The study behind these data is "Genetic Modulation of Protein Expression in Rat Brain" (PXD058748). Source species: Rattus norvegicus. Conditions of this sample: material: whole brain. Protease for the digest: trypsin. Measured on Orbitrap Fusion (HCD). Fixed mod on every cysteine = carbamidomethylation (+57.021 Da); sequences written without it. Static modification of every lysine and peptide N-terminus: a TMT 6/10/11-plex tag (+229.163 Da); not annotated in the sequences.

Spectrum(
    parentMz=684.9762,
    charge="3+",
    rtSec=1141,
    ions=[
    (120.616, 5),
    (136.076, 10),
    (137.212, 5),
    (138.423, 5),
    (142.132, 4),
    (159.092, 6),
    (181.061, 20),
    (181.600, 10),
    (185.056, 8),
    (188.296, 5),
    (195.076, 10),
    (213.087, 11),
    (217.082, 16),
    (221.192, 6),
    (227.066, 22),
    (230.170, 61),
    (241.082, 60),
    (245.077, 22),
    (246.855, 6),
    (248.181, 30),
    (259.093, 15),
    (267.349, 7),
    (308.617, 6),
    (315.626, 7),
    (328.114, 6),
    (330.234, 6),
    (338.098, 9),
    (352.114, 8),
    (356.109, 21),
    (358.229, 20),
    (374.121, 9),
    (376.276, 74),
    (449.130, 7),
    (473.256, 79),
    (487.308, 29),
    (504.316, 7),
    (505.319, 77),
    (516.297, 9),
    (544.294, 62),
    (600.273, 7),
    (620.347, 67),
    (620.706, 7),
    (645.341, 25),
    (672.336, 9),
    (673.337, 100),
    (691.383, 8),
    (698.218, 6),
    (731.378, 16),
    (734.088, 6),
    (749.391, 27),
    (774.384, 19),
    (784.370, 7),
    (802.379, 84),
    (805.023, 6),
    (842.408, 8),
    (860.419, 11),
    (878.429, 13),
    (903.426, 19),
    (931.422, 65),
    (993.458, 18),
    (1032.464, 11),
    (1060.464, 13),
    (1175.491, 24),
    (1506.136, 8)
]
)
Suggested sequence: QDAEEEEDEEDEK (confident, 99%)
Chemical formula: C77[13C]8H131N17[15N]2O39; Calculated mass: 2051.9061 Da; Mass error: +0.3 ppm; Backbone bonds with an ion: 12 of 12; Source protein: Nuclear migration protein nudC (Nudc, Q63525); Position in protein: 143-155; Measured neutral mass: 2051.907 Da
Matched peaks:
  376.28 y1
  505.32 y2
  620.35 y3
  749.39 y4
  878.43 y5
  993.46 y6
  358.23 b1
  473.26 b2
  544.29 b3
  673.34 b4
  802.38 b5
  931.42 b6
  1060.46 b7
  1175.49 b8
  487.31 y2-H2O
  731.38 y4-H2O
  860.42 y5-H2O
  784.37 b5-H2O
  330.23 a1
  516.30 a3
  645.34 a4
  774.38 a5
  903.43 a6
  1032.46 a7
  217.08 ED-CO internal
  227.07 ED-H2O internal
  241.08 EE-H2O internal
  245.08 ED internal
  259.09 EE internal
  356.11 EED-H2O internal
  374.12 EED internal
  230.17 tag ion